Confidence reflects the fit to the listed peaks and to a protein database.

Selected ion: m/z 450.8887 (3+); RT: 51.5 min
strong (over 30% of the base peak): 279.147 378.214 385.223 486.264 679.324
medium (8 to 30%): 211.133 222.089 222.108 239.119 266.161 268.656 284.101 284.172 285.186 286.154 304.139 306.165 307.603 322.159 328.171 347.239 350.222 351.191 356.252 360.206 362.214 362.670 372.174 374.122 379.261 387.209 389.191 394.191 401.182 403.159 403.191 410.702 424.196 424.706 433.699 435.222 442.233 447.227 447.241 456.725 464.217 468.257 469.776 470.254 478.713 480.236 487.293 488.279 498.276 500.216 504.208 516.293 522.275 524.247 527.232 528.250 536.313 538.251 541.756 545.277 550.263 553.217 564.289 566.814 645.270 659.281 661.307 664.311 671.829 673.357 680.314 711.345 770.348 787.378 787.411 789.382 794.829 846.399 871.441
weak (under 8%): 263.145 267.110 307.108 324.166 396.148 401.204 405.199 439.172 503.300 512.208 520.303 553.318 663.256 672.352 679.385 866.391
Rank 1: (fo)-LHVWDWTTHK
Conf.: likely, 70%
Next best: (fo)-IHVWDWTTHK [long shot, 15%]
Labelled peaks (top candidate):
mz,ion
284.172,y2
385.223,y3
486.264,y4
672.352,y5
787.378,y6
394.191,y6++
279.147,b2
378.214,b3
564.289,b4
679.324,b5
266.161,y2-H2O
468.257,y4-H2O
770.348,y6-NH3
478.713,y7-NH3++
528.250,y8-NH3++
360.206,b3-H2O
661.307,b5-H2O
424.196,b6-H2O++
350.222,a3
401.182,internal VWD
504.208,internal DWTT

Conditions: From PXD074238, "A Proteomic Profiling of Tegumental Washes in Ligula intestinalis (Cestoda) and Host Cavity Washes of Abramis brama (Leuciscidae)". Sample conditions: extract: PBS wash with protease inhibitors. Protease: trypsin. Spectrometer: timsTOF Pro.